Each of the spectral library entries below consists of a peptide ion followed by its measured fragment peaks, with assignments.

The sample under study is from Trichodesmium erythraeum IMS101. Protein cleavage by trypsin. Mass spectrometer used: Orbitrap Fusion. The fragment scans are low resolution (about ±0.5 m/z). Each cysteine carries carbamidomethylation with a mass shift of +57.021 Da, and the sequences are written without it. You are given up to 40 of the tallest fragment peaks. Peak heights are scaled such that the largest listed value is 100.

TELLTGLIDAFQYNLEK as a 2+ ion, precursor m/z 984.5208
203.15;23 = a2
227.18;8
231.16;100 = b2
232.13;11
272.19;11
276.19;16 = y2
326.16;9 = b3-H2O
344.17;62 = b3
345.17;12
357.22;12
385.23;8
389.23;14 = y3
412.23;10
457.25;9 = b4
458.23;8
486.26;9 = y4-NH3
502.25;8
503.28;21 = y4
504.26;11
597.32;16 = b6-H2O
615.29;8 = b6
666.31;28 = y5
667.36;15 = y5 M+1
710.37;9 = b7-H2O
777.35;12 = y6-NH3
778.41;7 = y6-NH3 M+1
794.35;15 = y6
795.43;10 = y6 M+1
941.42;12 = y7
942.37;8 = y7 M+1
1012.46;18 = y8
1013.42;12 = y8 M+1
1127.47;26 = y9
1128.51;20 = y9 M+1
1240.54;16 = y10
1241.52;20
1410.63;13 = y12
1411.65;11 = y12 M+1
1511.70;11 = y13
1512.66;12 = y13 M+1
Certainty: 99%